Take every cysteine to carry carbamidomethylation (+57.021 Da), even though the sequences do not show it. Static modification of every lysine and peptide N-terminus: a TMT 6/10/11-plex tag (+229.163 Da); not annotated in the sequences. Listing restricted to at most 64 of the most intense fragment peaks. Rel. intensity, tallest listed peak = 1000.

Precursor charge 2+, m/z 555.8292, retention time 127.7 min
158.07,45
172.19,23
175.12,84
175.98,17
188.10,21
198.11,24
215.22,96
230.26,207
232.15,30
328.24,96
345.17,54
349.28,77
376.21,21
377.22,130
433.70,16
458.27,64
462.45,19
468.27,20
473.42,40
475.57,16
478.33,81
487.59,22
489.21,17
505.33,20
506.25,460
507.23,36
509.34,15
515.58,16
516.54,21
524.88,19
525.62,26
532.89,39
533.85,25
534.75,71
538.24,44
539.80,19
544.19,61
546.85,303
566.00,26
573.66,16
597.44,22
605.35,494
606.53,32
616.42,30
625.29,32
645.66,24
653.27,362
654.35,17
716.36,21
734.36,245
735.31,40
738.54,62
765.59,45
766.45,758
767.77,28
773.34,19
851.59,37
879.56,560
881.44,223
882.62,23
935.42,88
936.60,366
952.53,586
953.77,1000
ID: FEFLLGR, confident
Modified residues: only the fixed ones
Elemental formula: C51[13C]4H84N11[15N]O12
Theoretical neutral mass: 1109.6436 Da
Error: +0.2 ppm
Share of listed intensity explained: 60%
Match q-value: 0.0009
Stretches of unproven order: none
Interpreted peaks: {"b4": 766.45, "b5": 879.56, "y5": 605.35, "b2": 506.25, "b6": 936.60, "b3": 653.27, "parent-H2O^2": 546.85, "y6": 734.36, "b1": 377.22, "y3-NH3": 328.24, "y2-NH3": 215.22, "y1": 175.12, "a2": 478.33, "a1": 349.28, "y4": 458.27, "y3": 345.17, "y1-NH3": 158.07, "y6+i": 735.31, "a5": 851.59, "b2+i": 507.23, "y5+i": 606.53, "a3": 625.29, "y2": 232.15, "y6-H2O": 716.36, "b3+i": 654.35}

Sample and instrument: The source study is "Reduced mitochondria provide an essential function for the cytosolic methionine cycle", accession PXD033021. The sample originates from Paratrimastix pyriformis. Recorded for this sample: material: cells; tmt channels: differential centrifugation subcellular fractions (LOPIT). The protease here was trypsin. Instrument and fragmentation method: Orbitrap Fusion, CID. Fragment tolerance: 0.5 m/z.